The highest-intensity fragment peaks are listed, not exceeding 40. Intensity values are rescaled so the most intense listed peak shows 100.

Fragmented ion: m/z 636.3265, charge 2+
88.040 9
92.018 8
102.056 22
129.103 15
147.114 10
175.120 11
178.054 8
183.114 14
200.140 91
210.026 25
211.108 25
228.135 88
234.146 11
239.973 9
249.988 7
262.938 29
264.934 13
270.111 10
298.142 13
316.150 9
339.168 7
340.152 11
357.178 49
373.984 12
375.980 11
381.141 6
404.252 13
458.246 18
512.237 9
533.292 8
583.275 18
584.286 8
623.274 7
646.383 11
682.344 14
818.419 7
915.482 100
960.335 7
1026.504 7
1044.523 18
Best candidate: NLEPGDLEAVSK
Estimated confidence: 0.99
Not ruled out: none
Modifications: none
Mass error: -1.6 ppm
Intensity explained: 72%
Bond coverage: 7 of 11
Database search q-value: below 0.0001
Observed mass: 1270.638 Da
Stretches of unproven order: N1-L2, P4-D6, A9-V10
Marked peaks:
mz,ion
88.040,immonium D
102.056,immonium E
129.103,y(1)-18
147.114,y(1)
200.140,a(2)
211.108,b(2)-17
228.135,b(2)
234.146,y(2)
270.111,PGD internal
339.168,b(3)-18
340.152,b(3)-17
357.178,b(3)
404.252,y(4)
458.246,y(9)^2
512.237,PGDLE internal
533.292,y(5)
583.275,PGDLEA internal
646.383,y(6)
915.482,y(9)
1026.504,y(10)-18
1044.523,y(10)

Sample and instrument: Proteolytic enzyme: trypsin. The experiment used Q Exactive as its mass spectrometer.